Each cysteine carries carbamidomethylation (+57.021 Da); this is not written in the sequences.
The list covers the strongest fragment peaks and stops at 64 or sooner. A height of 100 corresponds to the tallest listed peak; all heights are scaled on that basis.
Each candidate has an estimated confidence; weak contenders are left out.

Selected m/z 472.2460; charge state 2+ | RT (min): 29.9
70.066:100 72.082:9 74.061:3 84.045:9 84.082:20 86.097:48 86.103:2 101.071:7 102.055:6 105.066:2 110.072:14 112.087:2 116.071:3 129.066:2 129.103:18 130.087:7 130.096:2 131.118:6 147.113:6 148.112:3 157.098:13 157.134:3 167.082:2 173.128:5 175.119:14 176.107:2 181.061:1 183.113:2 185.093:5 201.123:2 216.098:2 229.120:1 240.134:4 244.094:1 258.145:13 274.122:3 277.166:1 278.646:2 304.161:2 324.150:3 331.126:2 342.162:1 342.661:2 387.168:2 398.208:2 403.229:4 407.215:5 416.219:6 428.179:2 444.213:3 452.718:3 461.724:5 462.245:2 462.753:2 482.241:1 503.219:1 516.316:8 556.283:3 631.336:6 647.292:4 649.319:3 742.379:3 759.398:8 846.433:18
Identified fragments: y1 +R at 175.12; y2 +E at 304.16; y3 +V at 403.23; y4 +I at 516.32; y5 +D at 631.34; y6 +Q at 759.40; y7 +S at 846.43; b2 +PS at 185.09; b4 +QD at 428.18; y6-17 at 742.38; b2-18 at 167.08; a2 at 157.10; int DI-28 at 201.12; int SQ at 216.10; int DI at 229.12; int QD at 244.09; int SQD at 331.13; int SQDI at 444.21; P immonium at 70.07; V immonium at 72.08; E-18 immonium at 84.05; L/I immonium at 86.10; Q immonium at 101.07; E immonium at 102.06; R-17 immonium at 112.09
Top hit: PSQDIVER - 99%
Mods: none
Chemical formula: C39H66N12O15
Monoisotopic mass: 942.4771 Da
Precursor error: +0.4 ppm
From protein: Joining chain of multimeric IgA and IgM (JCHAIN, A0AAA9SFD8)
Species: Bos taurus
Precursor neutral mass: 942.477 Da
Cleavage: one end was not made by the enzyme

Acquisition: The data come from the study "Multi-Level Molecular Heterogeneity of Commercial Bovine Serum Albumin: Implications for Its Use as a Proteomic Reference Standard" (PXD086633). The material is from Bos taurus. The proteins were cleaved with trypsin. Spectra were recorded on Q Exactive using HCD fragmentation.